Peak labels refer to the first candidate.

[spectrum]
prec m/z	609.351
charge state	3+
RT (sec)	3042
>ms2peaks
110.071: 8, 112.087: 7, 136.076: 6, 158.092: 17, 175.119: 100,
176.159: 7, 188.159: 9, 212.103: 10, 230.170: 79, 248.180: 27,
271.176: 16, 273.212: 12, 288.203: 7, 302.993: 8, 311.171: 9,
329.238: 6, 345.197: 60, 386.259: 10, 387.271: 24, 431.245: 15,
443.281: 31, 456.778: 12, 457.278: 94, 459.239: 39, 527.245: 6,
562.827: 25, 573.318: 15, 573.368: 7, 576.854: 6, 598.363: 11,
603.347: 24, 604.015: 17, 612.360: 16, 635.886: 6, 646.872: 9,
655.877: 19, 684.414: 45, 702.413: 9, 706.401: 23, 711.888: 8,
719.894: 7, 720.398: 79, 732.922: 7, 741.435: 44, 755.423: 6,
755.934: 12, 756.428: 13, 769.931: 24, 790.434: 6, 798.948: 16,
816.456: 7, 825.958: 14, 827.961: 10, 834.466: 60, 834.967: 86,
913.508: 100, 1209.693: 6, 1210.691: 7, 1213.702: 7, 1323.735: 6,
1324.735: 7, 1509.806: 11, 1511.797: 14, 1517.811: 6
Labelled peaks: 175.119 [y1], 288.203 [y2], 387.271 [y3], 603.347 [y5], 702.413 [y6], 816.456 [y7], 913.508 [y8], 635.886 [y9(2+)], 684.414 [y10(2+)], 741.435 [y11(2+)], 345.197 [b1], 459.239 [b2], 457.278 [b4(2+)], 562.827 [b6(2+)], 612.360 [b7(2+)], 655.877 [b8(2+)], 720.398 [b9(2+)], 769.931 [b10(2+)], 158.092 [y1-NH3], 271.176 [y2-NH3], 732.922 [y11-NH3(2+)], 646.872 [b8-H2O(2+)], 711.888 [b9-NH3(2+)], 431.245 [a2], 212.103 [int(NP)], 311.171 [int(PNV)], 527.245 [int(PNVSE)], 112.087 [R-NH3 immonium], 230.170 [tag ion]
Suggested sequence: (+229.16)-DNPK(+229.16)PNVSEVLR [confident, 99%]
Mods: a TMT 6/10/11-plex tag on the N-terminus and a TMT 6/10/11-plex tag on K4; Molecular formula: C74[13C]8H138N20[15N]2O24; Explained intensity: 64%; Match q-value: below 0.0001; Neutral mass: 1825.031 Da; Order not shown by the fragments: none

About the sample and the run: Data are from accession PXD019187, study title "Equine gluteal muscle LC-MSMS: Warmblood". Species sampled: Equus caballus. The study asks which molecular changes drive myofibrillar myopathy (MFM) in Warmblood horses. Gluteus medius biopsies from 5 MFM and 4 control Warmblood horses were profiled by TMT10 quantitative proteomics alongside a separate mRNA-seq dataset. The sample: strain: Warmblood; material: gluteus medius muscle; mixed groups: myofibrillar myopathy and control horses in one TMT10 set; extract: RIPA buffer protein extract, tryptic peptides. Peptides were produced with trypsin as the protease. Data were collected on Q Exactive HF.